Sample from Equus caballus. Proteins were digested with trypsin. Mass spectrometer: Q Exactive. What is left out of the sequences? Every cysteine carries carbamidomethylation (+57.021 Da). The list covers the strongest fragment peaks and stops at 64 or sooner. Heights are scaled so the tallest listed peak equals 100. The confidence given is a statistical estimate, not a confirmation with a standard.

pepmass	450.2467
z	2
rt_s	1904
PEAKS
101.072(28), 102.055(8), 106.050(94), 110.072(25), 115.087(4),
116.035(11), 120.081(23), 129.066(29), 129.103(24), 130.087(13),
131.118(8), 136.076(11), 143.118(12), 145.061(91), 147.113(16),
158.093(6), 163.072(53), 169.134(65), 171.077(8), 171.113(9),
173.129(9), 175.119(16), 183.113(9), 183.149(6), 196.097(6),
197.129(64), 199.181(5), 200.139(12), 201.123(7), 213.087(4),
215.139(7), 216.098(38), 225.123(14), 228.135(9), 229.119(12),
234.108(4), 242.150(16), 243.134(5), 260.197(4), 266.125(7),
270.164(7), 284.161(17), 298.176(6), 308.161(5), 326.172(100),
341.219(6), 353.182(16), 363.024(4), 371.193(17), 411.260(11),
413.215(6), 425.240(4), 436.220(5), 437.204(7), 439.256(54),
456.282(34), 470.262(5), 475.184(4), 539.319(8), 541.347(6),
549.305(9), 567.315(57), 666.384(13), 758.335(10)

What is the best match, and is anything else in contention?
PVELQVAGS
Confidence in the match: secure

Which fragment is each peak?
y1 = 106.050; y2 = 163.072; y3 = 234.108; b2 = 197.129; b3 = 326.172; b4 = 439.256; b5 = 567.315; b6 = 666.384; y2-H2O = 145.061; y3-H2O = 216.098; b3-H2O = 308.161; b5-H2O = 549.305; a2 = 169.134; a3 = 298.176; a4 = 411.260; a5 = 539.319; int AG = 129.066; int VA-CO = 143.118; int VA = 171.113; int QV-CO = 200.139; int VE-CO = 201.123; int EL-CO = 215.139; int EL-H2O = 225.123; int QV = 228.135; int VE = 229.119; int LQ = 242.150; int EL = 243.134; int LQV = 341.219; int ELQ-H2O = 353.182; int ELQ = 371.193; int VELQ = 470.262; imm Q = 101.072; imm E = 102.055

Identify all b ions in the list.
b2, b3, b4, b5 and b6.

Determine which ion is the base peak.
What appears at m/z 326.172 is b3, namely the first 3 residues (PVE), charge 1+.

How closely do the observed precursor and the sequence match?
The calculated value is m/z 450.2453, and the resulting error is +3.2 ppm.